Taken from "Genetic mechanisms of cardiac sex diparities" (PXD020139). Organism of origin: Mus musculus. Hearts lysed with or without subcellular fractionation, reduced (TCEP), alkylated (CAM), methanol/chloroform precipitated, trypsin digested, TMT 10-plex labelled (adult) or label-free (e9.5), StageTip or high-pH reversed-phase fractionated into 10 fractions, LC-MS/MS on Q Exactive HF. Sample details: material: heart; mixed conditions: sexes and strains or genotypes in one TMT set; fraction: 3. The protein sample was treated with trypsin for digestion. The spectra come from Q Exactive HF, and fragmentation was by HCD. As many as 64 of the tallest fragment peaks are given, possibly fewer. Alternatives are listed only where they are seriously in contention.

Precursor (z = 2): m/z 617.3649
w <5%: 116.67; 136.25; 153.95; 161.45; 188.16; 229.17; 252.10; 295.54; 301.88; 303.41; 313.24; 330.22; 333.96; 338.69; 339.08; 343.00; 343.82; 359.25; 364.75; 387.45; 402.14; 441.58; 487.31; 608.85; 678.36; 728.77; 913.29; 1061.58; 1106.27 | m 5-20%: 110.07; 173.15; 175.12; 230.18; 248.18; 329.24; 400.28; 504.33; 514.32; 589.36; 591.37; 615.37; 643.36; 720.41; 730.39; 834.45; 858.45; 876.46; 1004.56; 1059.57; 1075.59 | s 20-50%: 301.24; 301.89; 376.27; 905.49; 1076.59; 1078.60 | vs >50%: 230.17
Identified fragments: y1 +K[+229.1629] at 376.27; y2 +Q at 504.33; y3 +S at 591.37; y4 +E at 720.41; y5 +N at 834.45; y6 +A at 905.49; b1 +[+229.1629]-V at 329.24; b2 +A at 400.28; b3 +N at 514.32; b4 +E at 643.36; b5 +S at 730.39; b6 +Q at 858.45; y1-NH3 at 359.25; y2-NH3 at 487.31; a1 at 301.24; a4 at 615.37; p-NH3++ at 608.85; tag ion at 230.17
Best match: [+229.1629]-VANESQK[+229.1629]
Reliability: 99%
Not ruled out: none
PTMs: a TMT 6/10/11-plex tag on the N-terminus and a TMT 6/10/11-plex tag on K7
Formula: C47[13C]8H94N12[15N]2O17
Calculated mass: 1232.7130 Da
Error: +1.8 ppm
Backbone bonds with an ion: 6 of 6
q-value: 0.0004
Source protein: Exocyst complex component 1 (Exoc1, Q8R3S6)
Location: 716-722
Organism: Mus musculus
Precursor neutral mass: 1232.715 Da
Stretches of unproven order: none